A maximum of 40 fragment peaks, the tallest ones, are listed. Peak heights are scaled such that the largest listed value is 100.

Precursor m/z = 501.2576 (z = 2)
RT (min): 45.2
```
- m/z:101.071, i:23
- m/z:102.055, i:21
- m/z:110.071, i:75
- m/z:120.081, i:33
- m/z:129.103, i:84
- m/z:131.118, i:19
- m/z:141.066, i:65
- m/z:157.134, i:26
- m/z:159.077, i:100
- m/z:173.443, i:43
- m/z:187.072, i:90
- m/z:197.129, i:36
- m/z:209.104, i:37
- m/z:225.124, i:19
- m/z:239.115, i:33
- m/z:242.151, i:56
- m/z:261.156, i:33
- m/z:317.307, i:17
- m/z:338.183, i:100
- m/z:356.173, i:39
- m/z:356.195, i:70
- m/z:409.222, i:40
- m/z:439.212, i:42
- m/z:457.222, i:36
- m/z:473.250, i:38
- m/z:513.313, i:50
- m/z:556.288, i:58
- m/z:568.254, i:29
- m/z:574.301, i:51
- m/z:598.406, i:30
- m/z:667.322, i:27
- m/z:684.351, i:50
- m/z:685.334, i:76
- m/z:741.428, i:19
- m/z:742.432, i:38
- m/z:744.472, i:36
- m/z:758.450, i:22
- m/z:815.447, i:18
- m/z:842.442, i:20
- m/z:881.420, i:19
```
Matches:
#1 GELQFAHTV: fairly confident, 90%
Mods: none; Chemical formula: C45H68N12O14; Precursor error: +2.8 ppm; Cleavages seen: 3 of 8; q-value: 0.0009; Observed mass: 1000.501 Da
Peaks accounted for:
- y3, 356.195
- y5, 574.301
- y7, 815.447
- b2, 187.072
- y3-H2O, 338.183
- y4-H2O, 409.222
- y5-H2O, 556.288
- y6-H2O, 684.351
- y6-NH3, 685.334
- a2, 159.077
- int AH, 209.104
- int HT, 239.115
- int LQ, 242.151
- int FAH, 356.173
- int FAHT, 457.222
- imm(Q), 101.071
- imm(E), 102.055
- imm(H), 110.071
- imm(F), 120.081

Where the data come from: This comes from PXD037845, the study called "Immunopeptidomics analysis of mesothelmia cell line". The sample is from Homo sapiens. Cryomilled cells lysed in IGEPAL buffer; HLA-I complexes captured with W6/32 antibody, eluted with 10% acetic acid, RP-HPLC fractionated into 48 fractions concatenated to 10; nanoLC C18 Orbitrap Fusion DDA, HCD, no enzyme. Protease: none. Run on Orbitrap Fusion.